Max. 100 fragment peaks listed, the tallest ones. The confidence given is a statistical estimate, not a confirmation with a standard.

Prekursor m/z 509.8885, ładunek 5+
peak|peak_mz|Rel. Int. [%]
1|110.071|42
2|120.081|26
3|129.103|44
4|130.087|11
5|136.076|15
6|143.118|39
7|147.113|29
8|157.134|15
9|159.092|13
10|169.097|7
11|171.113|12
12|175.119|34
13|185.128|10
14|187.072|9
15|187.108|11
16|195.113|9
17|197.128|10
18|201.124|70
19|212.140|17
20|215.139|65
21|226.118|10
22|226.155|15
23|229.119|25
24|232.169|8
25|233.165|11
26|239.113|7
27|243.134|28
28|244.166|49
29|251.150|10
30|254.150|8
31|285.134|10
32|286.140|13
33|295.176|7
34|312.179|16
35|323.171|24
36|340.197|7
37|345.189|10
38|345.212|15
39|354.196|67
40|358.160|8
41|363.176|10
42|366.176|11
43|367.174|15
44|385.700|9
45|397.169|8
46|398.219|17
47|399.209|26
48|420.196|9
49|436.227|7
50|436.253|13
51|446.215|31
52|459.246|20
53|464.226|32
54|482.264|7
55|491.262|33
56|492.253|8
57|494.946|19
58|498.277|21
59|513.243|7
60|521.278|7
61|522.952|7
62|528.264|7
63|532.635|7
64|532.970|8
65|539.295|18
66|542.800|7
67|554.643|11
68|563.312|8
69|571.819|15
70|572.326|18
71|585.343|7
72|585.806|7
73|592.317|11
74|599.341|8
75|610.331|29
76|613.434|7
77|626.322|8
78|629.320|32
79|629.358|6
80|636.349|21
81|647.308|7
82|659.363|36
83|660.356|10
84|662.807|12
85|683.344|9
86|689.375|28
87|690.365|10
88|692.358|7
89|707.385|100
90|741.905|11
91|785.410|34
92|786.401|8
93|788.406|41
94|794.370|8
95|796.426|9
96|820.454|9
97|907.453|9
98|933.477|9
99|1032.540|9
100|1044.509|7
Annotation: y1+ 147.113 | y2+ 244.166 | y3+ 345.212 | y5+ 539.295 | y6+ 610.331 | y7+ 707.385 | y7++ 354.196 | y11++ 571.819 | b2+ 243.134 | b5+ 528.264 | b14+++ 532.970 | y1-H2O+ 129.103 | y1-NH3+ 130.087 | y2-H2O+ 226.155 | y5-H2O+ 521.278 | y6-H2O+ 592.317 | y7-H2O+ 689.375 | y7-H2O++ 345.189 | y11-NH3++ 563.312 | b13-NH3++ 741.905 | a2+ 215.139 | int. PAG 226.118 | int. GLD 286.140 | int. PPQ 323.171 | int. PAGH 363.176 | int. DIH 366.176 | int. AGHT 367.174 | int. IHF 398.219 | int. PPQL 436.253 | int. PAGHT 464.226 | int. DIHF 513.243 | Imm-H 110.071 | Imm-F 120.081 | y11++ 13C 572.326
Candidates:
- IEGLDIHFIHVKPPQLPAGHTPK isolated at M+1, probability 90%
Chemical formula: C119H186N32O30; Theoretical neutral mass: 2543.4013 Da; Protein match: Epoxide hydrolase 1 (EPHX1, P07099); Location: 120-142; Organism: Homo sapiens; Precursor neutral mass: 2544.406 Da (M+1 peak); Residues the ladder does not order: I1-E2, G3-D5, I6-K12, Q15-L16, G19-H20

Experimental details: Organism(s): Homo sapiens. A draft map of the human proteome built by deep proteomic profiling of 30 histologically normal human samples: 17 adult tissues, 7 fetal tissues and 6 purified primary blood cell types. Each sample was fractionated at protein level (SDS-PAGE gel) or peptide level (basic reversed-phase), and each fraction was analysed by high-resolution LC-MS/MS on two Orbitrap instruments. Sample details: clinical group: histologically normal; time: adult; material: spinal cord; extract: SDS-PAGE gel protein fractionation; method: gel fractionation, LTQ Orbitrap Elite; fraction: 14. The digestion used trypsin. Fragmentation = HCD.